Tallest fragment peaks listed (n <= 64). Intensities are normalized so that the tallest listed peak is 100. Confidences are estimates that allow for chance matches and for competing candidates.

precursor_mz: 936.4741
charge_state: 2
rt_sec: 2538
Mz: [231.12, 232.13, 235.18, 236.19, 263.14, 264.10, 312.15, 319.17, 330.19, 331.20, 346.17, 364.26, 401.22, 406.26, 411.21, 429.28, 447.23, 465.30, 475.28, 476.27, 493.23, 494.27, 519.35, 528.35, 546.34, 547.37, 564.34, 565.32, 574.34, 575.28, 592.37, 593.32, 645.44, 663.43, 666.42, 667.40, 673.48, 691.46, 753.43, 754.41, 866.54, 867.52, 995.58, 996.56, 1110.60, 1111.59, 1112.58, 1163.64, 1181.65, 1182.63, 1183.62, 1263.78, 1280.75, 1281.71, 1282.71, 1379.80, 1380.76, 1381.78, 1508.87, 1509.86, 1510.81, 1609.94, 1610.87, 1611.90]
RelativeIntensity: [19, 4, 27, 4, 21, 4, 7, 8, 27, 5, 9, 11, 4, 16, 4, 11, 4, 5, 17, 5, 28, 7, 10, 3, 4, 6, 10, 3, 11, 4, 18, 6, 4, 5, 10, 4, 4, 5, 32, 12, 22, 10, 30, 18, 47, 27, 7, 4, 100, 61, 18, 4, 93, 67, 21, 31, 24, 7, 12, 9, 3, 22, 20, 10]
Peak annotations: 319.17 -> y3, 406.26 -> y4, 519.35 -> y5, 666.42 -> y6, 753.43 -> y7, 866.54 -> y8, 995.58 -> y9, 1110.60 -> y10, 1181.65 -> y11, 1280.75 -> y12, 1379.80 -> y13, 1508.87 -> y14, 1609.94 -> y15, 263.14 -> b2, 364.26 -> b3, 493.23 -> b4, 592.37 -> b5, 691.46 -> b6, 1163.64 -> y11-18, 1263.78 -> y12-17, 346.17 -> b3-18, 475.28 -> b4-18, 574.34 -> b5-18, 673.48 -> b6-18, 235.18 -> a2, 465.30 -> a4, 564.34 -> a5, 663.43 -> a6, 494.27 -> b4 isotope, 575.28 -> b5-18 isotope, 593.32 -> b5 isotope, 667.40 -> y6 isotope, 754.41 -> y7 isotope, 867.52 -> y8 isotope, 996.56 -> y9 isotope, 1111.59 -> y10 isotope, 1182.63 -> y11 isotope, 1281.71 -> y12 isotope, 1380.76 -> y13 isotope, 1509.86 -> y14 isotope, 1610.87 -> y15 isotope
Best candidate: YVTEVVADEISFLSSGR
Match confidence: 0.99
Alternatives: none in contention
PTMs: none
Formula: C83H130N20O29
Calculated mass: 1870.9313 Da
Precursor mass error: +1.3 ppm
Share of listed intensity explained: 83%
Bonds covered: 13 of 16
Precursor neutral mass: 1870.934 Da

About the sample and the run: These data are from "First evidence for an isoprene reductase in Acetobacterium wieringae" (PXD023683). Protein cleavage by trypsin. Recorded with HCD fragmentation (instrument: Orbitrap Fusion Lumos). Fragment tolerance: 0.5 m/z.